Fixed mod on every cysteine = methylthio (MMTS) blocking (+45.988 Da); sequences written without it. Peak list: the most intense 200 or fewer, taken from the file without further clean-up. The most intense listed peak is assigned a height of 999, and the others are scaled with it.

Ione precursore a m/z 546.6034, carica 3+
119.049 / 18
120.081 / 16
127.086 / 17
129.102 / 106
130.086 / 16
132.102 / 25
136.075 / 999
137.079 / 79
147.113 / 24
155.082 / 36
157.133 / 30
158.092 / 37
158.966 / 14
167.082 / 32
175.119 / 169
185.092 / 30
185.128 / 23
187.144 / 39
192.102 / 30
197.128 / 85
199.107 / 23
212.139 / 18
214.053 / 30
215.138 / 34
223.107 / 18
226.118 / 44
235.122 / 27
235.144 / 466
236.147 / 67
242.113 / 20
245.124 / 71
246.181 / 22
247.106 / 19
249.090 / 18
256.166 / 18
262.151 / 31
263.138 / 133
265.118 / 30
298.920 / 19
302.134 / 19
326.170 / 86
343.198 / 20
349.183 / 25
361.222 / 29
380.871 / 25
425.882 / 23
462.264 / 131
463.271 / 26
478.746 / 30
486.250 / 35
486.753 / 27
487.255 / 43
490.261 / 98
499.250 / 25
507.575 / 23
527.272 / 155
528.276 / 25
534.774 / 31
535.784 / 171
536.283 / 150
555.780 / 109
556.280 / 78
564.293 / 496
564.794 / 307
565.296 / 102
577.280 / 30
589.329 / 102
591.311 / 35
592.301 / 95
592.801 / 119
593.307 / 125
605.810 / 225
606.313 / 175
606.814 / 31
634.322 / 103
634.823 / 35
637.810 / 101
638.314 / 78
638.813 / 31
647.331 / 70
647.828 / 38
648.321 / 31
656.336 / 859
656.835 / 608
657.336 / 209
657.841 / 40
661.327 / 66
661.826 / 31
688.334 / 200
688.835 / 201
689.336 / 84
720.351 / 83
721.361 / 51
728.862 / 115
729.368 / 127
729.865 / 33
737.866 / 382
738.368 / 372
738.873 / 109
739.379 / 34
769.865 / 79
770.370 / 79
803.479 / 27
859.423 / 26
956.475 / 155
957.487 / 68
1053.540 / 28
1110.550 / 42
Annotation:
175.119	y1 +R
262.151	y2 +S
349.183	y3 +S
462.264	y4 +L
591.311	y5 +E
720.351	y6 +E
487.255	y8^2 +PR
535.784	y9^2 +P
564.293	y10^2 +G
637.810	y11^2 +M(ox)
688.334	y12^2 +T
769.865	y13^2 +Y
263.138	b2 +VY
688.835	b12^2
158.092	y1-17
859.423	y7-17
956.475	y8-17
478.746	y8-17^2
1053.540	y9-17
527.272	y9-17^2
1110.550	y10-17
555.780	y10-17^2
605.810	y11-64^2
656.336	y12-64^2
737.866	y13-64^2
235.144	a2
127.086	internal-GP-28
155.082	internal-GP
247.106	internal-YT-18
249.090	internal-TM(ox)
265.118	internal-YT
528.276	internal-REEL
136.075	immonium Y
137.079	immonium Y iso1
236.147	a2 iso1
463.271	y4 iso1
536.283	y9^2 iso1
556.280	y10-17^2 iso1
564.794	y10^2 iso1
565.296	y10^2 iso2
606.313	y11-64^2 iso1
606.814	y11-64^2 iso2
638.314	y11^2 iso1
638.813	y11^2 iso2
656.835	y12-64^2 iso1
657.336	y12-64^2 iso2
657.841	y12-64^2 iso3
689.336	b12^2 iso1
738.368	y13-64^2 iso1
738.873	y13-64^2 iso2
739.379	y13-64^2 iso3
770.370	y13^2 iso1
957.487	y8-17 iso1
Candidates, best first:
* VYTM(ox)GPPREELSSR 99%
Modifications: oxidation on M4 | Calculated monoisotopic mass: 1636.7879 Da | Precursor error: +0.3 ppm | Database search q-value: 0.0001 | Precursor neutral mass: 1636.788 Da | Residues whose order the peaks leave open: P7-R8

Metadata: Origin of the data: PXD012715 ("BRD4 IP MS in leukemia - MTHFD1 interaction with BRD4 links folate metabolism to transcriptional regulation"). The sample was prepared from Homo sapiens. The peptides result from digestion with trypsin. Instrument = Q Exactive; fragmentation = HCD.